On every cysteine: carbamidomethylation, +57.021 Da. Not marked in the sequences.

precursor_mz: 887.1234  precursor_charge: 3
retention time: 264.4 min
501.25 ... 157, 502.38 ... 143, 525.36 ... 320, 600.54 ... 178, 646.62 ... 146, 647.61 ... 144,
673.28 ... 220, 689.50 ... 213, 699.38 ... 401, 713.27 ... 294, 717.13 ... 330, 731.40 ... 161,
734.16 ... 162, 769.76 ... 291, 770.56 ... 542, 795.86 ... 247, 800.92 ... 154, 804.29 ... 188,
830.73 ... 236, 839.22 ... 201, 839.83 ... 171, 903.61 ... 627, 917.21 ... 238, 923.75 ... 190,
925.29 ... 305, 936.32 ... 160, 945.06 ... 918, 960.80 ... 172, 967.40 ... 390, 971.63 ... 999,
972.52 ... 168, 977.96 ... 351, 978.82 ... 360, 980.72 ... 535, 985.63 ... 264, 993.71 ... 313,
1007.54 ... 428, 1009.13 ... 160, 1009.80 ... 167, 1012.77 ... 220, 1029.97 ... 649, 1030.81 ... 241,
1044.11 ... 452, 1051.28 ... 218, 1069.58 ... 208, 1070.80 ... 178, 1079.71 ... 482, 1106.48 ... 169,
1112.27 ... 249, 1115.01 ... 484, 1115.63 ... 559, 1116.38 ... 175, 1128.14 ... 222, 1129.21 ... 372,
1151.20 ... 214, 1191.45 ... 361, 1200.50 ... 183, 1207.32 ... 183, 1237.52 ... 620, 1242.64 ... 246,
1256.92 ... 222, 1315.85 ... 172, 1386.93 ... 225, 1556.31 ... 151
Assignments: 501.25 is y5+ | 600.54 is y6+ | 699.38 is y7+ | 770.56 is y8+ | 1069.58 is y11+ | 1051.28 is y20++ | 1237.52 is y23++ | 731.40 is b13++ | 795.86 is b14++ | 839.22 is b15++ | 980.72 is b18++ | 1115.63 is b21++ | 1151.20 is b22++ | 1200.50 is b23++ | 1106.48 is b10-H2O+ or b21-H2O++
Leading candidate: NAMQ(deam)IVGFM(ox)DHEAESVLAVVAAVLK (25%); alternatively NAM(ox)Q(deam)IVGFMDHEAESVLAVVAAVLK (25%); alternatively N(deam)AM(ox)QIVGFMDHEAESVLAVVAAVLK (15%); alternatively NAM(ox)QIVGFMDHEAESVLAVVAAVLK selected as M+1 (15%)

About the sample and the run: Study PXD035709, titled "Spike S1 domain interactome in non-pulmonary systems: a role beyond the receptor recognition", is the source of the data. Sample from Homo sapiens. Experimental condition: strain: HK-2 (kidney); material: cell membrane protein extract; treatment: pre-clearing control (naked protein G beads); extract: protein G bead eluate (5% SDS). The protease used was trypsin. Spectra from LTQ, fragmentation method CID. Fragments were measured at unit resolution, so match them within 0.5 m/z.